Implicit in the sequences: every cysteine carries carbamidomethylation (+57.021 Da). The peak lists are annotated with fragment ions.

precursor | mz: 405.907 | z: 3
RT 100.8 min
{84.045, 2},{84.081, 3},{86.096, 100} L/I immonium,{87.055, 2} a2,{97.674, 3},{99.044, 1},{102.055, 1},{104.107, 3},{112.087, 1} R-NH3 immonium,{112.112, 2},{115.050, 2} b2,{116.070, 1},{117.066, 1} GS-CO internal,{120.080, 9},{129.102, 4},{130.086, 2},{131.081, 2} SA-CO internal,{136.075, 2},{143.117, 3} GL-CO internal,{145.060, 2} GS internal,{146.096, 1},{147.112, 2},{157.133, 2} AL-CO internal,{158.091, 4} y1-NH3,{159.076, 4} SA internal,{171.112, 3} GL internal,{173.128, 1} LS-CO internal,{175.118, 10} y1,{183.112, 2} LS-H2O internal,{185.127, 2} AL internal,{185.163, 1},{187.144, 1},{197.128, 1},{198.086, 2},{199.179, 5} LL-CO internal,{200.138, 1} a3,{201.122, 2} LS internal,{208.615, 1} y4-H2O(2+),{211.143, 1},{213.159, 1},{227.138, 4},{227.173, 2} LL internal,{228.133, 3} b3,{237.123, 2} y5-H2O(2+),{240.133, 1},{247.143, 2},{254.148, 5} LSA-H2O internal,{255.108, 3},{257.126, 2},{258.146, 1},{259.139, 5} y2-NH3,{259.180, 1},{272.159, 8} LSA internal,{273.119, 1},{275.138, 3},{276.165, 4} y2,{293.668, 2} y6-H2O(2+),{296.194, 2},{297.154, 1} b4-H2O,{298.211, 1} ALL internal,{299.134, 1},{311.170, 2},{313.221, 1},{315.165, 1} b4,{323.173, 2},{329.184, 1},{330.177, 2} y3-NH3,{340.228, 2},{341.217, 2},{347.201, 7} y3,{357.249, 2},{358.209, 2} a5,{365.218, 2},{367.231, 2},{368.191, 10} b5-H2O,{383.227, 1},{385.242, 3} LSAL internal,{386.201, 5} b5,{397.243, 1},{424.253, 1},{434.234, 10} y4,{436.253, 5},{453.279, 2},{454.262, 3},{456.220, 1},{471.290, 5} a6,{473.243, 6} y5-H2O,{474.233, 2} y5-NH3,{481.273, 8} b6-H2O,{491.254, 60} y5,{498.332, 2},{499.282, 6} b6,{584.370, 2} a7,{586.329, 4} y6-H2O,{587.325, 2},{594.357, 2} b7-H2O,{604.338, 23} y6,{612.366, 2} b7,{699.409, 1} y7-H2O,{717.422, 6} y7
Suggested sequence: GGLSALLLGSATR (high, 99%)
Mods: none
Chemical formula: C52H94N16O17
Calculated mass: 1214.6983 Da
Share of listed intensity explained: 77%
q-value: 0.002
Measured neutral mass: 1214.699 Da

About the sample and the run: The protease here was trypsin. Fragment spectra were generated by HCD and measured on Q Exactive Plus.